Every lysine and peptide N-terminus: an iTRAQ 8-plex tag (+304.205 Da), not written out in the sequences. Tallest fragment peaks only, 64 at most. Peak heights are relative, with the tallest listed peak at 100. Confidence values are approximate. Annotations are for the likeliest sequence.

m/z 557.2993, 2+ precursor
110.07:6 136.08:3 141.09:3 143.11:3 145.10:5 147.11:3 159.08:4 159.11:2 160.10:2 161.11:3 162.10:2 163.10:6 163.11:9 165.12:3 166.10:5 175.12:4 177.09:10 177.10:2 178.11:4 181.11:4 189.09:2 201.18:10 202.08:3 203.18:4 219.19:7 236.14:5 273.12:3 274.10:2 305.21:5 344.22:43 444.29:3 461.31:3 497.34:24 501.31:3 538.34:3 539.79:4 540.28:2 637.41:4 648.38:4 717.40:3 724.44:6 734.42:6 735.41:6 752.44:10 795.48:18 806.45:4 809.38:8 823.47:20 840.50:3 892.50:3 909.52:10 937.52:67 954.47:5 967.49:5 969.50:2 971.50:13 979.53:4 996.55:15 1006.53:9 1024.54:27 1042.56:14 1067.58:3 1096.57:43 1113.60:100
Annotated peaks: 159.08 [y2-H2O], 177.09 [y2], 273.12 [y3-H2O], 274.10 [y3-NH3], 305.21 [whole tag], 461.31 [b1], 501.31 [b2-NH3], 637.41 [a3], 648.38 [b3-NH3], 724.44 [a4], 734.42 [b4-H2O], 735.41 [b4-NH3], 752.44 [b4], 795.48 [a5], 806.45 [b5-NH3], 823.47 [b5], 909.52 [a6], 937.52 [b6], 996.55 [a7], 1006.53 [b7-H2O], 1024.54 [b7], 1113.60 [precursor]
Putative IDs:
1) RGFSANSA | 0.98
Modified residues: only the fixed ones | Monoisotopic mass: 1112.5881 Da | Specificity: one end was not made by the enzyme

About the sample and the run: Sample organism: Homo sapiens. Conditions of this sample: material: wound scraping; clinical group: neuropathic diabetic foot ulcer. Digestion was done with trypsin. Instrument for these spectra: Q Exactive. These are deconvoluted peaks, so an ion of higher charge, the precursor included, can appear at its 1+ m/z.